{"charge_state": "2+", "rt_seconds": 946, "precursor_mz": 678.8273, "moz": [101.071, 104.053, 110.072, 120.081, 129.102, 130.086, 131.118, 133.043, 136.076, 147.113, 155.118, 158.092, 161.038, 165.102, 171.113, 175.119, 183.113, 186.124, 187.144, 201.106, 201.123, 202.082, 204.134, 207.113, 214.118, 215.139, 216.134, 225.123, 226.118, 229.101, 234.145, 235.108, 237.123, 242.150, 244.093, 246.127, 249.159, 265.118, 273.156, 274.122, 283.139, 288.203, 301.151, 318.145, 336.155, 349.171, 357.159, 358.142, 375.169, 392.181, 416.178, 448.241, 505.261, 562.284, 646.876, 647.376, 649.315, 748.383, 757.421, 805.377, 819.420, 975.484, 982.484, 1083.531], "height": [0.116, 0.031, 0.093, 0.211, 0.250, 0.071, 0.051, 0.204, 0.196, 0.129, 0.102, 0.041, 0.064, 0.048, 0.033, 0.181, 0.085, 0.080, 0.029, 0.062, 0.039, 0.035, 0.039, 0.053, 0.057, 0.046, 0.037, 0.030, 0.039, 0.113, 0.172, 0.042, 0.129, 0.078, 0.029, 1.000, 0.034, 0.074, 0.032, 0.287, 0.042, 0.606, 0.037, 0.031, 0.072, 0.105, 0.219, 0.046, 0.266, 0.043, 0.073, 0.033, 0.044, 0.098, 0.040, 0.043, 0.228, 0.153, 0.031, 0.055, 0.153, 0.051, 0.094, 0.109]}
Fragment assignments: y1 at 147.113, y2 at 234.145, y3 at 349.171, y4 at 448.241, y5 at 505.261, y6 at 562.284, y7 at 649.315, y8 at 748.383, y9 at 819.420, y10 at 982.484, y11 at 1083.531, b2 at 274.122, b3 at 375.169, y1-H2O at 129.102, y1-NH3 at 130.086, y2-H2O at 216.134, b3-H2O at 357.159, a1 at 133.043, a2 at 246.127, internal AV at 171.113, internal LT-CO at 187.144, internal SGG at 202.082, internal YA-CO at 207.113, internal GGV at 214.118, internal LT at 215.139, internal YA at 235.108, internal TY-CO at 237.123, internal TY at 265.118, internal VSGG at 301.151, internal TYA-H2O at 318.145, internal TYA at 336.155, imm(Y) at 136.076
Best hit: C[+57.0215]LTYAVSGGVDSK
Confidence: 0.99
Molecular formula: C57H93N15O21S; Error: +0.7 ppm; Matched intensity: 63%; Cleavages seen: 11 of 12; Measured neutral mass: 1355.640 Da; Order not shown by the fragments: C1-L2

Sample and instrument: Protein cleavage by trypsin. Fragmentation: HCD; instrument: Q Exactive.